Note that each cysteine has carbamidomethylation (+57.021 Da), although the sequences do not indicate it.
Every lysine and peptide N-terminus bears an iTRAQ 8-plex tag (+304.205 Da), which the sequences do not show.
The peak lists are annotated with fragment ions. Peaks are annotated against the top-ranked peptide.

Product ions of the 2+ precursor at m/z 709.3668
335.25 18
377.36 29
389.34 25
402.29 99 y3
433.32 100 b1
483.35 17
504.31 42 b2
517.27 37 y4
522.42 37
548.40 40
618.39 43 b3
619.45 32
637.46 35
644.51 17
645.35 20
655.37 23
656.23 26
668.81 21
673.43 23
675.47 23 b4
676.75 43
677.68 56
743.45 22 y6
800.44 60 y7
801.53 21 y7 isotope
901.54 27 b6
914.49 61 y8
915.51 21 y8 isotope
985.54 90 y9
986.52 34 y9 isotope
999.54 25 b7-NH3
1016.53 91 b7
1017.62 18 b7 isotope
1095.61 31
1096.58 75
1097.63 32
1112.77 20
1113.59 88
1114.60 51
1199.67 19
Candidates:
1. QANGPEDLNR (near certain, 99%)
Mods: only the fixed ones
Monoisotopic mass: 1416.7264 Da
Explained intensity: 51%
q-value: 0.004
Measured neutral mass: 1416.719 Da
Termini: one end was not made by the enzyme
Residues the ladder does not order: P5-E6, L8-R10

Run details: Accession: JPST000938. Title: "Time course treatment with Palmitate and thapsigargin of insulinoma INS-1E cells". Species of origin: Rattus rattus. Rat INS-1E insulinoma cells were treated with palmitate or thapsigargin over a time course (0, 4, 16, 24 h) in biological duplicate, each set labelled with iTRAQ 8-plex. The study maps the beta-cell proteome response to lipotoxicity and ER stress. Experimental condition: material: INS-1E insulinoma cells; strain: INS-1E. Digestion was done with trypsin. The peptide ions were fragmented by CID; the mass spectrometer was LTQ Orbitrap Velos. Fragment masses are of low resolution, good to about 0.5 m/z.